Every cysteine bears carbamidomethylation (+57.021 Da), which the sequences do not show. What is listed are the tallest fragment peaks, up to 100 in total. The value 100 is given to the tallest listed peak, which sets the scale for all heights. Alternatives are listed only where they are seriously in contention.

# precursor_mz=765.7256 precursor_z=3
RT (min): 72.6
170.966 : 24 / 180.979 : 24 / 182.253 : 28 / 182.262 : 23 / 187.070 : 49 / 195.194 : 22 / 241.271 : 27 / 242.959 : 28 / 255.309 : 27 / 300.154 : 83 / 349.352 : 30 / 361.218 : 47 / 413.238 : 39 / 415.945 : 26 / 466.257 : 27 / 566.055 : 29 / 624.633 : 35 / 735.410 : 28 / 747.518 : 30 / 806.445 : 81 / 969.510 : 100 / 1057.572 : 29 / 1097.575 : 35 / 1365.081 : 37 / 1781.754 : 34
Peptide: DALIVESLENNQYANFLVSR
Est. probability: 0.90
Modifications: none
Chemical formula: C101H159N27O34
Precursor error: +0.3 ppm
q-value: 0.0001
Protein match: Lipoprotein (MSMEG_3058, A0QWT6)
Protein positions: 222-241
Organism: Mycolicibacterium smegmatis
Measured neutral mass: 2294.155 Da
Order taken from the database: D1-A2, V5-N11, N15-L17, V18-R20
Identified fragments: b2 at 187.070, b3 at 300.154, y3 at 361.218, b4 at 413.238, y6 at 735.410, y7 at 806.445, y8 at 969.510, y9 at 1097.575

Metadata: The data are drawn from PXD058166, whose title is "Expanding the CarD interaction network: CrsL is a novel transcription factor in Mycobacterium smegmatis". The sample under study is from Mycolicibacterium smegmatis. Experimental condition: material: cells; genotype: ApeB-FLAG; treatment: anhydrotetracycline induction; dose: 10 ng/mL anhydrotetracycline; time: stationary phase (24 h); medium: Middlebrook 7H9 with 0.2% glycerol and 0.05% Tween 80; extract: anti-FLAG immunoprecipitation eluate. Digest: trypsin. Fragmentation by HCD; spectra measured on Orbitrap Fusion Lumos.